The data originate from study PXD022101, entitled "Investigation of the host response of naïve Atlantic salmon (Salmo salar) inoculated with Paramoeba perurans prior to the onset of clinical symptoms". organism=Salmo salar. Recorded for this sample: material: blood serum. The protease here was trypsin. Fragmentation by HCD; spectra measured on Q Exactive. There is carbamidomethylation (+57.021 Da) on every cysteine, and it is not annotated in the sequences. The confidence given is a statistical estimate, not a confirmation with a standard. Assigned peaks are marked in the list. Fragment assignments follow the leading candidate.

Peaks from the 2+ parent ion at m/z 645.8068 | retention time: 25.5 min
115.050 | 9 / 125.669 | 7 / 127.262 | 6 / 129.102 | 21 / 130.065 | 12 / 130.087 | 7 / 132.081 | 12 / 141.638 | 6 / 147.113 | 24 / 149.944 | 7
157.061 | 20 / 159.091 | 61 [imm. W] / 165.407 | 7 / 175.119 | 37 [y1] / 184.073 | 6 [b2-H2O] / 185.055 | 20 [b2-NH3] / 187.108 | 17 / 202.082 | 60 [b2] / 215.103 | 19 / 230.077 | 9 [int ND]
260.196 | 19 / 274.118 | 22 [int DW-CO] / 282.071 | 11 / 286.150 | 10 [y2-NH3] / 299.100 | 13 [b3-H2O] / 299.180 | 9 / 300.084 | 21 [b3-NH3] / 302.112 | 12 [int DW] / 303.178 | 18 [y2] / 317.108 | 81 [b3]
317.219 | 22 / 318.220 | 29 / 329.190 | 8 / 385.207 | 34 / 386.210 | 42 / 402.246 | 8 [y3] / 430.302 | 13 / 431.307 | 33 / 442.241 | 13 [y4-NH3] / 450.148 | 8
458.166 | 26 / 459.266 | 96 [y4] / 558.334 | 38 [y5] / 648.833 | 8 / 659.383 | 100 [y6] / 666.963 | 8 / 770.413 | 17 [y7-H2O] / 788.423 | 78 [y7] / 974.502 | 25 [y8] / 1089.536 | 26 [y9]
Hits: {"SNDWETVGVQR": "confident"}
Calculated mass: 1289.6000 Da | Precursor error: -0.8 ppm | Intensity explained: 64% | Bonds covered: 9 of 10 | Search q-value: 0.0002 | Source protein: Venom factor isoform X1 (LOC106592053, A0ABM3DZ83) | Protein positions: 1133-1143